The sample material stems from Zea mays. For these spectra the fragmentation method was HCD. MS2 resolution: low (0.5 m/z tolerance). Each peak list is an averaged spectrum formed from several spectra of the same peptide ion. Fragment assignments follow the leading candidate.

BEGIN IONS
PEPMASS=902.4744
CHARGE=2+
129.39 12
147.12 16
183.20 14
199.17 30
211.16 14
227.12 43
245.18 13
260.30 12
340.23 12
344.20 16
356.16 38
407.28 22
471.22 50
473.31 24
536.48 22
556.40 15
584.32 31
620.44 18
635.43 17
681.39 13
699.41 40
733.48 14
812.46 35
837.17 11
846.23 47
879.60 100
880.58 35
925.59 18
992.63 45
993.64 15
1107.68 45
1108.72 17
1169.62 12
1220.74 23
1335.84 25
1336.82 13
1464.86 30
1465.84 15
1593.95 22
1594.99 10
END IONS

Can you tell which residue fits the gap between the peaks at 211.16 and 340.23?
The separation is 129.07, consistent with glutamate (E) at residue mass 129.04.

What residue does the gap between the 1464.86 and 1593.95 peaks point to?
Between the peaks lies a gap of 129.09, matching glutamate (E), for which the residue mass is 129.04.

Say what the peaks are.
147.12 [y1 +K] | 260.30 [y2 +L] | 407.28 [y3 +F] | 536.48 [y4 +E] | 635.43 [y5 +V] | 879.60 [y7 +PF] | 992.63 [y8 +L] | 1107.68 [y9 +D] | 1220.74 [y10 +L] | 1335.84 [y11 +D] | 1464.86 [y12 +E] | 1593.95 [y13 +E] | 846.23 [y14^2+ +P] | 211.16 [b2 +IP] | 340.23 [b3 +E] | 584.32 [b5 +ED] | 812.46 [b7 +LD] | 925.59 [b8 +L] | 1169.62 [b10 +PF] | 837.17 [y14-H2O^2+] | 183.20 [a2] | 556.40 [a5] | 880.58 [y7 isotope] | 993.64 [y8 isotope] | 1108.72 [y9 isotope] | 1336.82 [y11 isotope] | 1465.84 [y12 isotope] | 1594.99 [y13 isotope]

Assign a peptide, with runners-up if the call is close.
{"IPEEDLDLPFVEFLK": "firm"}

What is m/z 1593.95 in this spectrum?
The ion y13 accounts for m/z 1593.95: the last 13 residues (EEDLDLPFVEFLK), charge 1+.

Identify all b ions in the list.
b2, b3, b5, b7, b8 and b10.

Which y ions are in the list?
y1, y2, y3, y4, y5, y7, y8, y9, y10, y11, y12, y13 and y14.

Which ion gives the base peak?
It is y7 at m/z 879.60: the last 7 residues (PFVEFLK), charge 1+.